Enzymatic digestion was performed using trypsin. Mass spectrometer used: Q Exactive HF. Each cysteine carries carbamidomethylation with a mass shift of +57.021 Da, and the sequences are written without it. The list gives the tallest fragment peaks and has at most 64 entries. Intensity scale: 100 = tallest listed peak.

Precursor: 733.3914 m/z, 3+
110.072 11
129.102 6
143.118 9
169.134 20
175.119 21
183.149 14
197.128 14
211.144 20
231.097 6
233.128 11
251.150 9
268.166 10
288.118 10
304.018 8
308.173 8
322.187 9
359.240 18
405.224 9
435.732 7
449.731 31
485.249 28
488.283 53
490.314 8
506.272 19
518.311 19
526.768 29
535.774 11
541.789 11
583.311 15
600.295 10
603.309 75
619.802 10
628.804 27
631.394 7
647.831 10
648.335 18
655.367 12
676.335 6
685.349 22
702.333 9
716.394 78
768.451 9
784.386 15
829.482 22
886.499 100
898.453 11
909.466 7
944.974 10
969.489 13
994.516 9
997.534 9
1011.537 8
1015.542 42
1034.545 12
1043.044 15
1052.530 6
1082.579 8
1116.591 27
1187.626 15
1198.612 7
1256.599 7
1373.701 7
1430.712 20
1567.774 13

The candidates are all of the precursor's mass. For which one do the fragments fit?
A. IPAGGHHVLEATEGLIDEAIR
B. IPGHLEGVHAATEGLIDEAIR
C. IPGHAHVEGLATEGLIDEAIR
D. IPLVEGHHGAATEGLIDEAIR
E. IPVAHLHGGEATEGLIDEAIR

Answer: E
Match counts for b and y ions: 18 for A, 21 for B, 22 for C, 18 for D and 27 for E.

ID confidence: almost certain
What each peak is: {"175.119": "y1+", "359.240": "y3+", "488.283": "y4+", "603.309": "y5+", "716.394": "y6+", "829.482": "y7+", "886.499": "y8+", "1015.542": "y9+", "1116.591": "y10+", "1187.626": "y11+", "1373.701": "y13+", "1430.712": "y14+", "1567.774": "y15+", "784.386": "y15++", "909.466": "y17++", "944.974": "y18++", "994.516": "y19++", "1043.044": "y20++", "211.144": "b2+", "518.311": "b5+", "631.394": "b6+", "768.451": "b7+", "1011.537": "b10+", "506.272": "b10++", "1082.579": "b11+", "541.789": "b11++", "685.349": "b14++", "997.534": "y9-H2O+", "583.311": "b12-H2O++", "647.831": "b13-H2O++", "676.335": "b14-H2O++", "183.149": "a2+", "490.314": "a5+", "169.134": "internal-PV-CO", "197.128": "internal-PV", "231.097": "internal-TE", "251.150": "internal-HL", "268.166": "internal-PVA", "288.118": "internal-TEG", "308.173": "internal-VAH", "322.187": "internal-AHL", "405.224": "internal-PVAH", "655.367": "internal-PVAHLH", "110.072": "imm(H)"}